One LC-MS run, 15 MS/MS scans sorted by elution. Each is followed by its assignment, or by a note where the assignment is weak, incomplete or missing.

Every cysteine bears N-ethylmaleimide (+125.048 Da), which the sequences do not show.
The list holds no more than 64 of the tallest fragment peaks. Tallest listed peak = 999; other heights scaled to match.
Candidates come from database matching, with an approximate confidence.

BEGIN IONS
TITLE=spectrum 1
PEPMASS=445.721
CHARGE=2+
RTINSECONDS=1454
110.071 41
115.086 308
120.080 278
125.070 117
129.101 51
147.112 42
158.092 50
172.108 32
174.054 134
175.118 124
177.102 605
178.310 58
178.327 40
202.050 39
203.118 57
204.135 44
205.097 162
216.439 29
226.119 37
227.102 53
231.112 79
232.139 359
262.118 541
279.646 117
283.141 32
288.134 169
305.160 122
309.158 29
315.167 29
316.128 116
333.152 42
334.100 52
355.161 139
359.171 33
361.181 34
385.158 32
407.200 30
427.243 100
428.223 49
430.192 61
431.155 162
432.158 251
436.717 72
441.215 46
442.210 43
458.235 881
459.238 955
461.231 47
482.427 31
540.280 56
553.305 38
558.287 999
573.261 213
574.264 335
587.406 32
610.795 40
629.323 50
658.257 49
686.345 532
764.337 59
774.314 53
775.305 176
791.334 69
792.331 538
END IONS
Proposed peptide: GFGAPGAEGK
Reliability: 0.99
Intensity explained: 39%
Assigned peaks: y1 at 147.112, y2 at 204.135, y5 at 461.231, y6 at 558.287, y6²⁺ at 279.646, y7 at 629.323, y7²⁺ at 315.167, y8 at 686.345, b2 at 205.097, b3 at 262.118, b4 at 333.152, y1-H2O at 129.101, y6-H2O at 540.280, a2 at 177.102, a4 at 305.160, p-H2O²⁺ at 436.717, int. GAP at 226.119, int. GAPG at 283.141, int. PGAE at 355.161, F immonium at 120.080

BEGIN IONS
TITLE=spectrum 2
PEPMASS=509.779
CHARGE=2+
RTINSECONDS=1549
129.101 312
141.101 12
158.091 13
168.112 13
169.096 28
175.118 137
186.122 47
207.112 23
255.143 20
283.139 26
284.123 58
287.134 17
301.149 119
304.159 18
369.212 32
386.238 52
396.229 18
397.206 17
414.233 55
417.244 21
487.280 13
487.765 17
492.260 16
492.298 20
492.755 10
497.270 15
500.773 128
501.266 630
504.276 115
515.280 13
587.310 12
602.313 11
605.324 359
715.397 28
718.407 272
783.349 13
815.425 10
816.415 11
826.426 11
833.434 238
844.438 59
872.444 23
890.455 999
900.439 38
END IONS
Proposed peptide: KGDITSLER
Reliability: 0.99
Intensity explained: 86%
Assigned peaks: y1 at 175.118, y2 at 304.159, y3 at 417.244, y4 at 504.276, y5 at 605.324, y6 at 718.407, y7 at 833.434, y8 at 890.455, b2 at 186.122, b3 at 301.149, b4 at 414.233, b5 at 515.280, b6 at 602.313, b7 at 715.397, b8 at 844.438, y1-NH3 at 158.091, y2-NH3 at 287.134, y5-H2O at 587.310, y7-H2O at 815.425, y8-H2O at 872.444, b2-H2O at 168.112, b2-NH3 at 169.096, b3-H2O at 283.139, b3-NH3 at 284.123, b4-NH3 at 397.206, b5-H2O at 497.270, b8-H2O at 826.426, a4 at 386.238, p-H2O²⁺ at 500.773, p-NH3²⁺ at 501.266

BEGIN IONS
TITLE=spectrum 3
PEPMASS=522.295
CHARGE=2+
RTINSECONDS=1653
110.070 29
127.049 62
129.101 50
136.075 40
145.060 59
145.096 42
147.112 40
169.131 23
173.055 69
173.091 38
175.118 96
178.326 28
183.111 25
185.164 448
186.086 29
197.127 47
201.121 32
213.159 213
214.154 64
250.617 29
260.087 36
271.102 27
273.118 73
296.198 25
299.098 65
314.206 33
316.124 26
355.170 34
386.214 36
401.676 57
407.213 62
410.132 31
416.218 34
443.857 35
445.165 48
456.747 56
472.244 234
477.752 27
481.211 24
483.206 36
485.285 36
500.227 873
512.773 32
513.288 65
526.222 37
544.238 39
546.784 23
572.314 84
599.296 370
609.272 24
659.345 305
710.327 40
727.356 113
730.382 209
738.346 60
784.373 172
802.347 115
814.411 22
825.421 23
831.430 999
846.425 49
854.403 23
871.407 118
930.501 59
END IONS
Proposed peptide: IVTASSVNPR
Reliability: 0.99
Intensity explained: 46%
Assigned peaks: y1 at 175.118, y3 at 386.214, y4 at 485.285, y5 at 572.314, y6 at 659.345, y7 at 730.382, y8 at 831.430, y8²⁺ at 416.218, y9 at 930.501, b2 at 213.159, b3 at 314.206, y8-H2O²⁺ at 407.213, y9-H2O²⁺ at 456.747, b3-H2O at 296.198, a2 at 185.164, p-H2O²⁺ at 513.288, int. TA-CO at 145.096, int. TA at 173.091, int. VT-H2O at 183.111, int. VT at 201.121

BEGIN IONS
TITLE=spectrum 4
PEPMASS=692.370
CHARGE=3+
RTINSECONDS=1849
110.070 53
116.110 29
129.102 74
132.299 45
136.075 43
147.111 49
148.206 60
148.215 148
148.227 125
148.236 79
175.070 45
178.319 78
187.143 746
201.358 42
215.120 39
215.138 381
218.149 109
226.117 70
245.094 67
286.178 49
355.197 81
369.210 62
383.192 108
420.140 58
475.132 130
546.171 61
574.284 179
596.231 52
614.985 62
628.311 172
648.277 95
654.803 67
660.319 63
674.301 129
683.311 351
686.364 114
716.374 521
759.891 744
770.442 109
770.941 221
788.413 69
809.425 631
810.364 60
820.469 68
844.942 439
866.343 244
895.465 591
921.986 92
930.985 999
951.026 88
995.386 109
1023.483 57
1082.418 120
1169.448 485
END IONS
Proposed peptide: TLATAVSPQPSTSATPHRPR
Reliability: 0.90
Intensity explained: 57%
Assigned peaks: y13²⁺ at 716.374, y14²⁺ at 759.891, y15²⁺ at 809.425, y16²⁺ at 844.942, y17²⁺ at 895.465, y18²⁺ at 930.985, b2 at 215.138, b3 at 286.178, y18-H2O²⁺ at 921.986, b4-H2O at 369.210, a2 at 187.143, p-H2O³⁺ at 686.364, int. PQ at 226.117, int. AVSP at 355.197, H immonium at 110.070

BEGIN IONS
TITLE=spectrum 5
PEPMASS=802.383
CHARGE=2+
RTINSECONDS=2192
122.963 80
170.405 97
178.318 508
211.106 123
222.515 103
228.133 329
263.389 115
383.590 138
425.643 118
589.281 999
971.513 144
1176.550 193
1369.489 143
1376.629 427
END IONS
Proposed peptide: VQAESQQMIPDTEK
Reliability: 0.60
Assigned peaks: y5 at 589.281, y10 at 1176.550, y12 at 1376.629, b2 at 228.133, b2-NH3 at 211.106

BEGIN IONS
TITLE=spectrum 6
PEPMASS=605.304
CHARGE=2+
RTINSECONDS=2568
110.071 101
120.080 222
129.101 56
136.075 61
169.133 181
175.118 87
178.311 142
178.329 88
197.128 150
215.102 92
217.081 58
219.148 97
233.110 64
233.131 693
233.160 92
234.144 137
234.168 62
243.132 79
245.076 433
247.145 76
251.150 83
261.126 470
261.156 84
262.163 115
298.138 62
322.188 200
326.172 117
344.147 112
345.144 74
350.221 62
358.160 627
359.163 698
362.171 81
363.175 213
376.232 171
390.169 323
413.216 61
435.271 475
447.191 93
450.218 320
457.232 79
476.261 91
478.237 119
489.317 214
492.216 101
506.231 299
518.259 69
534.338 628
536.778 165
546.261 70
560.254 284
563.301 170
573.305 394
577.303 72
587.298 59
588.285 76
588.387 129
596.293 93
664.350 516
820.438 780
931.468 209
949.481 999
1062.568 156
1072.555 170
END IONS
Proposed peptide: M[+15.9949]LEGVTISESK
Reliability: 0.99
Intensity explained: 44%
Assigned peaks: y2 at 234.144, y4 at 450.218, y5 at 563.301, y6 at 664.350, y8 at 820.438, y9 at 949.481, y10 at 1062.568, b2 at 261.126, b3 at 390.169, b4 at 447.191, b5 at 546.261, y1-H2O at 129.101, y9-H2O at 931.468, b2-CH4SO at 197.128, b3-CH4SO at 326.172, a2 at 233.131, a3 at 362.171, a5 at 518.259, p-CH4SO²⁺ at 573.305, p-H2O²⁺ at 596.293

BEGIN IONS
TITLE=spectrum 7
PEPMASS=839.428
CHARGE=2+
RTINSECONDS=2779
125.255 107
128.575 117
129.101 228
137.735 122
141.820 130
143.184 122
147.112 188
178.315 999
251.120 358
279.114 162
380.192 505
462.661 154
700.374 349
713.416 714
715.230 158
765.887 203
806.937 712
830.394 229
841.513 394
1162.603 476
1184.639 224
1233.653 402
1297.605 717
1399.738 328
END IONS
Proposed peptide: MFSQDEVKPGEAVIK
Reliability: 0.90
Intensity explained: 36%
Assigned peaks: y1 at 147.112, y7 at 713.416, y8 at 841.513, y11 at 1184.639, y13 at 1399.738, y13²⁺ at 700.374, b2 at 279.114, y1-H2O at 129.101, a2 at 251.120

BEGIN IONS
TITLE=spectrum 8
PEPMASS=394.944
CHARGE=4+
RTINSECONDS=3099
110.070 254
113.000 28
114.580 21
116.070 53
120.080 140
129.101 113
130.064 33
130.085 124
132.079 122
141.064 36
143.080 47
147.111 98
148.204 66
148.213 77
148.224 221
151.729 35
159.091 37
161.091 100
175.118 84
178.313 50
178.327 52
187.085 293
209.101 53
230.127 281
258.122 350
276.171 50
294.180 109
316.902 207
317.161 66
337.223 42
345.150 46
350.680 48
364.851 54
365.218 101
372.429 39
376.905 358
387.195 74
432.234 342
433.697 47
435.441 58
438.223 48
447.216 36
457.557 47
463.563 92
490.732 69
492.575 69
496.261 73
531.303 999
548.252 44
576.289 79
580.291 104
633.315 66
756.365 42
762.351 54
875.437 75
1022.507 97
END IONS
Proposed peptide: TSGTAHFLEHMAFK
Reliability: 0.99
Intensity explained: 30%
Assigned peaks: y1 at 147.111, y2 at 294.180, y3 at 365.218, y4 at 496.261, y5 at 633.315, y5²⁺ at 317.161, y6 at 762.351, y7 at 875.437, y7²⁺ at 438.223, y8 at 1022.507, y9²⁺ at 580.291, y9³⁺ at 387.195, y12³⁺ at 463.563, y13³⁺ at 492.575, y1-H2O at 129.101, y1-NH3 at 130.085, y2-H2O at 276.171, a2 at 161.091, H immonium at 110.070, F immonium at 120.080

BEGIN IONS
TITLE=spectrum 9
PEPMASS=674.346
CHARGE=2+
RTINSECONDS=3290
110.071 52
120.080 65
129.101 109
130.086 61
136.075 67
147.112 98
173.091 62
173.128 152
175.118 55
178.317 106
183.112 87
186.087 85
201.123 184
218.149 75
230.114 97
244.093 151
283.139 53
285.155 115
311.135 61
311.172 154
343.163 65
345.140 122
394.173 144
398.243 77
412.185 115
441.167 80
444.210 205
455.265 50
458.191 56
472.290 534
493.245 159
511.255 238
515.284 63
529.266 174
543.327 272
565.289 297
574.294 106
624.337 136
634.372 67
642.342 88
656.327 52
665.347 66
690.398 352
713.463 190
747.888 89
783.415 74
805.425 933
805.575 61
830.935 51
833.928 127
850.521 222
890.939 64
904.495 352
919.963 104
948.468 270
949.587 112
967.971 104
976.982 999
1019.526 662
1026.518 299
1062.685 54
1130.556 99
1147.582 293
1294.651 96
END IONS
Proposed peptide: VTQDVDFAPSLR
Reliability: 0.99
Intensity explained: 51%
Assigned peaks: y1 at 175.118, y4 at 472.290, y5 at 543.327, y6 at 690.398, y7 at 805.425, y8 at 904.495, y9 at 1019.526, y10 at 1147.582, y10²⁺ at 574.294, b2 at 201.123, b4 at 444.210, y4-NH3 at 455.265, y10-NH3 at 1130.556, y10-H2O²⁺ at 565.289, b2-H2O at 183.112, b3-H2O at 311.172, a2 at 173.128, p-H2O²⁺ at 665.347, int. TQ at 230.114, int. QD at 244.093, int. QDV at 343.163, int. TQD at 345.140, int. QDVD at 458.191, F immonium at 120.080

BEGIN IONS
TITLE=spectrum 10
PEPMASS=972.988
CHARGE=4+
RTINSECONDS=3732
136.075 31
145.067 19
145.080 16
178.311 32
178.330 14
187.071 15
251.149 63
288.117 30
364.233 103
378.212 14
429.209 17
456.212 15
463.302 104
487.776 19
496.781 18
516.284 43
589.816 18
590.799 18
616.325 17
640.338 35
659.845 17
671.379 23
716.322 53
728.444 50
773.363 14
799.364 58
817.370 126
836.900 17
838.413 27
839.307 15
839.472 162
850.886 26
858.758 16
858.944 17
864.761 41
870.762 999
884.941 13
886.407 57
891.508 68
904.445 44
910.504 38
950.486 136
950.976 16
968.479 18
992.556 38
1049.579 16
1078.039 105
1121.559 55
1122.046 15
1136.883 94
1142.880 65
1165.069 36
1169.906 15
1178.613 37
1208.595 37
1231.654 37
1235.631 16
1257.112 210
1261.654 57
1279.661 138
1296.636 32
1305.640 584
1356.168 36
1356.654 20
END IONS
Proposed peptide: LHLVPPAYTGETPPSSSPSTTYLSSSPSHAPAPGSALAR
Reliability: 0.99
Intensity explained: 80%
Assigned peaks: y7 at 671.379, y9 at 839.472, y10 at 910.504, y13 at 1231.654, y13²⁺ at 616.325, y14²⁺ at 659.845, y18²⁺ at 884.941, y22²⁺ at 1078.039, y23²⁺ at 1121.559, y24²⁺ at 1165.069, y25²⁺ at 1208.595, y26²⁺ at 1257.112, y26³⁺ at 838.413, y27²⁺ at 1305.640, y27³⁺ at 870.762, y28²⁺ at 1356.168, y28³⁺ at 904.445, y35³⁺ at 1142.880, b2 at 251.149, b3 at 364.233, b4 at 463.302, b7 at 728.444, b8 at 891.508, b9 at 992.556, b9²⁺ at 496.781, b10 at 1049.579, b11 at 1178.613, b11²⁺ at 589.816, b12 at 1279.661, b12²⁺ at 640.338, y27-H2O²⁺ at 1296.636, b9-H2O²⁺ at 487.776, b10-H2O²⁺ at 516.284, b12-H2O at 1261.654, b17-H2O²⁺ at 858.944, b19-H2O²⁺ at 950.976, p-H2O⁴⁺ at 968.479, int. GE at 187.071, int. TGE at 288.117, int. PPAY at 429.209, Y immonium at 136.075

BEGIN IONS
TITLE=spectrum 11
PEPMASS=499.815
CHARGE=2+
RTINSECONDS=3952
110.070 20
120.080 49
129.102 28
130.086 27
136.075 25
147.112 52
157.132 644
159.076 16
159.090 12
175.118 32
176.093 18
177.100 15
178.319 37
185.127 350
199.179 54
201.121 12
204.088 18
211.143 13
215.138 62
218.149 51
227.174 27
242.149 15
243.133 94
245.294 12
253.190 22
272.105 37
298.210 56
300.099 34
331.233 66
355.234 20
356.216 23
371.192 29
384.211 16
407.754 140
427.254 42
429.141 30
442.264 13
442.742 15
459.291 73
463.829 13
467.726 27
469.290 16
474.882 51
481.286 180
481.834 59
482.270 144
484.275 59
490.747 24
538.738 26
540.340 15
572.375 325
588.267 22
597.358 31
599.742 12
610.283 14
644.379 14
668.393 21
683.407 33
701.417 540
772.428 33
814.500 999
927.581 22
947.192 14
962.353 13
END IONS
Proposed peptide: ALLELQIAK
Reliability: 0.99
Intensity explained: 78%
Assigned peaks: y1 at 147.112, y2 at 218.149, y3 at 331.233, y4 at 459.291, y5 at 572.375, y6 at 701.417, y7 at 814.500, y7²⁺ at 407.754, y8 at 927.581, b2 at 185.127, b3 at 298.210, b4 at 427.254, b5 at 540.340, b6 at 668.393, y1-H2O at 129.102, y1-NH3 at 130.086, y2-NH3 at 201.121, y4-NH3 at 442.264, y6-H2O at 683.407, a2 at 157.132, int. LL-CO at 199.179, int. LE-CO at 215.138, int. LL at 227.174, int. LQ at 242.149, int. LE at 243.133, int. LQI at 355.234, int. LLE at 356.216, int. ELQ at 371.192, int. LELQ at 484.275

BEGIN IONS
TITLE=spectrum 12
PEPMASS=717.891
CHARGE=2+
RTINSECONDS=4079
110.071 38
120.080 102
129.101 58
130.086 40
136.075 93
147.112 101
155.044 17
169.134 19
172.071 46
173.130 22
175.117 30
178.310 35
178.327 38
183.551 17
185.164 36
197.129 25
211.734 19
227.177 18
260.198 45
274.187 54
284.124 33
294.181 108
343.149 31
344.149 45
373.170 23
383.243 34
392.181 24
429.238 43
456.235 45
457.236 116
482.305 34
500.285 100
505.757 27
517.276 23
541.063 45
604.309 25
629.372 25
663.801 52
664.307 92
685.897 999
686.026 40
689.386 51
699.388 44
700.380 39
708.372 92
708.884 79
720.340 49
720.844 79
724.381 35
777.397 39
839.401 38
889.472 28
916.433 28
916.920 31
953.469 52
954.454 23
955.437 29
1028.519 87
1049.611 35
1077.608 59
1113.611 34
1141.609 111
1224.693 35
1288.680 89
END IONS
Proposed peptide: [+42.0106]-ALRVPTM[+15.9949]GSGLFK
Reliability: 0.90
Intensity explained: 53%
Assigned peaks: y1 at 147.112, y2 at 294.181, y9 at 953.469, b3 at 383.243, b4 at 482.305, b10 at 1028.519, b11 at 1141.609, b12 at 1288.680, y1-H2O at 129.101, y1-NH3 at 130.086, y8-NH3 at 839.401, y9-CH4SO at 889.472, b9-NH3 at 954.454, b10-H2O²⁺ at 505.757, b11-CH4SO at 1077.608, a11 at 1113.611, p-CH4SO²⁺ at 685.897, p-H2O²⁺ at 708.884, F immonium at 120.080

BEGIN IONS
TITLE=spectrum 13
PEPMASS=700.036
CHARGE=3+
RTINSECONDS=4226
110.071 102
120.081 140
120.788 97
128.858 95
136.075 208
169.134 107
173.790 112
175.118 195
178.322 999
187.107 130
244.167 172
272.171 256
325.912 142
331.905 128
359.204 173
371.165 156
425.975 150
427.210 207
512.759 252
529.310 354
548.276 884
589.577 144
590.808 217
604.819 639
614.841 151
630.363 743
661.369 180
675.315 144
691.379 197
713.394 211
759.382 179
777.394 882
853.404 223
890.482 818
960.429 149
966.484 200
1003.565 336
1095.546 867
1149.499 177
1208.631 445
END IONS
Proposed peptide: APSRPDQTLEILM[+15.9949]TGLSPR
Reliability: 0.99
Intensity explained: 65%
Assigned peaks: y1 at 175.118, y2 at 272.171, y3 at 359.204, y5 at 529.310, y6 at 630.363, y7 at 777.394, y8 at 890.482, y9 at 1003.565, b8 at 853.404, b8²⁺ at 427.210, b10 at 1095.546, b10²⁺ at 548.276, b11 at 1208.631, b11²⁺ at 604.819, b12²⁺ at 661.369, y7-CH4SO at 713.394, y7-H2O at 759.382, y11-NH3²⁺ at 614.841

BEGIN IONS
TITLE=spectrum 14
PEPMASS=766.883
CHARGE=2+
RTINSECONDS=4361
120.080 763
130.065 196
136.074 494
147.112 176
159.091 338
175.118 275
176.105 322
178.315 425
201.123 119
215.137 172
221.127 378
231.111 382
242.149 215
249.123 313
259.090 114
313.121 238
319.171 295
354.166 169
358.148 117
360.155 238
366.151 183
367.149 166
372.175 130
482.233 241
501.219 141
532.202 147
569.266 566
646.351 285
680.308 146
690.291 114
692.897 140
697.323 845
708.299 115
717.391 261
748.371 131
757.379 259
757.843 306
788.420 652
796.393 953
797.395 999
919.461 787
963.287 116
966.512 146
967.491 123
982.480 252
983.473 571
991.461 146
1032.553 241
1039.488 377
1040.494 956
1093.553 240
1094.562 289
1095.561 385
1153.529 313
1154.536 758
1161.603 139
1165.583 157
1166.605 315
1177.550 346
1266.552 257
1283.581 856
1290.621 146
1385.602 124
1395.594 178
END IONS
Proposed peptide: ELEEIMAASGDVIR
Reliability: 0.99
Intensity explained: 16%
Assigned peaks: y1 at 175.118, y6 at 646.351, y7 at 717.391, y8 at 788.420, y9 at 919.461, y10 at 1032.553, y11 at 1161.603, y12 at 1290.621, b3 at 372.175, b4 at 501.219, b3-H2O at 354.166, a2 at 215.137

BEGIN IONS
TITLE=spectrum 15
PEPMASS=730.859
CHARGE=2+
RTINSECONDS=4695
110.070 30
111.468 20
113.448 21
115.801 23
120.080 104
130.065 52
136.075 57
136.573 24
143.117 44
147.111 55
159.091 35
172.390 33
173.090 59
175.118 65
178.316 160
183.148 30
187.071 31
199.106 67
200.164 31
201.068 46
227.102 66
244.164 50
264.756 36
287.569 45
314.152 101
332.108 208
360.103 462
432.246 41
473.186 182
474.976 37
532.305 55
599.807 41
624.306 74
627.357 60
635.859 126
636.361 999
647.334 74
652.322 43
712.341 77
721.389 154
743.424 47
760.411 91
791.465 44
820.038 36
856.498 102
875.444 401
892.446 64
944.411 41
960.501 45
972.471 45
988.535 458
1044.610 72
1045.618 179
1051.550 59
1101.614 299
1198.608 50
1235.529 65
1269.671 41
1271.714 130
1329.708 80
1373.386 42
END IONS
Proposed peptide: MCILDIDTQGVK
Reliability: 0.99
Intensity explained: 36%
Assigned peaks: y1 at 147.111, y5 at 532.305, y6 at 647.334, y7 at 760.411, y8 at 875.444, y9 at 988.535, y10 at 1101.614, b2 at 360.103, b3 at 473.186, a2 at 332.108

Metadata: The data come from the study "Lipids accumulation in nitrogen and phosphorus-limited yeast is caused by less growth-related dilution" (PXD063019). The study's record names Yarrowia lipolytica and Rhodotorula toruloides. Sample details: strain: IFO0880; material: cells; method: label-free data-dependent acquisition, Orbitrap Fusion Lumos. Digestion protease: trypsin. Fragmentation type: HCD.